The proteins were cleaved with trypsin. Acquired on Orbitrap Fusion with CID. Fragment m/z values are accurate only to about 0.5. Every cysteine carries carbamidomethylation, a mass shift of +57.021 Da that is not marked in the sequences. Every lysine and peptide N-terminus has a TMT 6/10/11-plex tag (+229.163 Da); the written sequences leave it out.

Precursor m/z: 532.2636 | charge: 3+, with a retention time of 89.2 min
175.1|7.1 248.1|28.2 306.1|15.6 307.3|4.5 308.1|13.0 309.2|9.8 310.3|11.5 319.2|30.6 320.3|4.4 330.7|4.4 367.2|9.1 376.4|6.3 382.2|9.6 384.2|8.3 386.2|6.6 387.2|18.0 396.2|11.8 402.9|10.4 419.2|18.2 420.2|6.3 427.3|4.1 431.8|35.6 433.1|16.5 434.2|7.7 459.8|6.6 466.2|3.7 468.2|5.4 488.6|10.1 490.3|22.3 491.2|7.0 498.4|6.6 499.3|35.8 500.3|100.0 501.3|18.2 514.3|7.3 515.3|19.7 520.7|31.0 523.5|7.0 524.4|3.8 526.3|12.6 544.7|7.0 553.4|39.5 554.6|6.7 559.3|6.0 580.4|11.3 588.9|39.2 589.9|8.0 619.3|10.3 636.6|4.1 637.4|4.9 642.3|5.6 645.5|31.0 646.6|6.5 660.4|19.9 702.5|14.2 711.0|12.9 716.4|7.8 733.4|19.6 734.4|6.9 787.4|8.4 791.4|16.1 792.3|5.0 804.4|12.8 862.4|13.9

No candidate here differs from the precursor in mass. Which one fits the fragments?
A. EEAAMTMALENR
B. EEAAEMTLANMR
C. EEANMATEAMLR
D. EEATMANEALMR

Choice D, EEATMANEALMR. b and y ion matches: 7 for A, 7 for B, 11 for C and 17 for D.

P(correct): 99%
Labelled peaks:
175.1	y1
306.1	y2
310.3	y5++
367.2	y6++
402.9	y7++
419.2	y3
420.2	y3 isotope
431.8	b6++
468.2	y8++
488.6	b7++
490.3	y4
491.2	y4 isotope
526.3	prec-H2O+++
553.4	b8++
559.3	b3
588.9	b9++
619.3	y5
642.3	b4-H2O
645.5	b10++
660.4	b4
711.0	b11++
716.4	y6-NH3
733.4	y6
734.4	y6 isotope
787.4	y7-NH3
791.4	b5
792.3	b5 isotope
804.4	y7
862.4	b6